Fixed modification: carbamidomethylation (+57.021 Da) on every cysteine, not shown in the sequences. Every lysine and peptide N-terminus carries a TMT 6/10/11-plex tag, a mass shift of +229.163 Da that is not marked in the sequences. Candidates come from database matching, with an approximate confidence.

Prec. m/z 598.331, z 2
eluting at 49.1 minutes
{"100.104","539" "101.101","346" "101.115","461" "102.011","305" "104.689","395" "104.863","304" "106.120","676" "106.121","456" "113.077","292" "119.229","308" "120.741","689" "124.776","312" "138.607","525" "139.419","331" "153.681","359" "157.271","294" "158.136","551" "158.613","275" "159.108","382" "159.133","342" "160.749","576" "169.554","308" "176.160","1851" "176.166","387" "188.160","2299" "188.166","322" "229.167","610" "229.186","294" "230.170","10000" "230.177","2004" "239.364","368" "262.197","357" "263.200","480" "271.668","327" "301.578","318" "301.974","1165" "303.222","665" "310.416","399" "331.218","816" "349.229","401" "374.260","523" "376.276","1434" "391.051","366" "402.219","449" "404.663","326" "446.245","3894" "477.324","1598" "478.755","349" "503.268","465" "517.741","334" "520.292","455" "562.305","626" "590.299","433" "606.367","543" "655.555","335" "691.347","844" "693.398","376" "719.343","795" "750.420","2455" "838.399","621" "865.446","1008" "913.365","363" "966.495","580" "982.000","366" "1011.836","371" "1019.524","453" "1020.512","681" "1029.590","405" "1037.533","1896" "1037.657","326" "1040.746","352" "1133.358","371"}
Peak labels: 376.28 is y(1) +K | 477.32 is y(2) +T | 606.37 is y(3) +E | 693.40 is y(4) +S | 750.42 is y(5) +G | 865.45 is y(6) +D | 331.22 is b(1) +T | 446.25 is b(2) +D | 503.27 is b(3) +G | 590.30 is b(4) +S | 719.34 is b(5) +E | 303.22 is a(1) | 562.31 is a(4) | 691.35 is a(5) | 230.17 is whole tag
Putative IDs:
1) TDGSETK | almost certain
Modifications: only the fixed ones | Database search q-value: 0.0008 | Stretches of unproven order: none

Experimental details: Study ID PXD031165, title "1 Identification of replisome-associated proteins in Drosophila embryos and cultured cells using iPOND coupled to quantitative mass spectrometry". This sample is of Drosophila melanogaster origin. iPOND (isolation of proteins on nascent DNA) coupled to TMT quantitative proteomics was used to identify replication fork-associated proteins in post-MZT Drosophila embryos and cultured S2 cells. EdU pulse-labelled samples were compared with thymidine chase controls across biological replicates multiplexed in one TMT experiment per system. EdU pulse (about 10 min) or thymidine chase (30 min), formaldehyde fixation, click biotinylation, streptavidin capture; trypsin digestion, TMT10plex labelling, MudPIT LC-MS/MS on Exploris 480 (embryos) or Q Exactive HF (S2 cells), Proteome Discoverer search results. Digestion protease: trypsin. Fragmentation was carried out by HCD.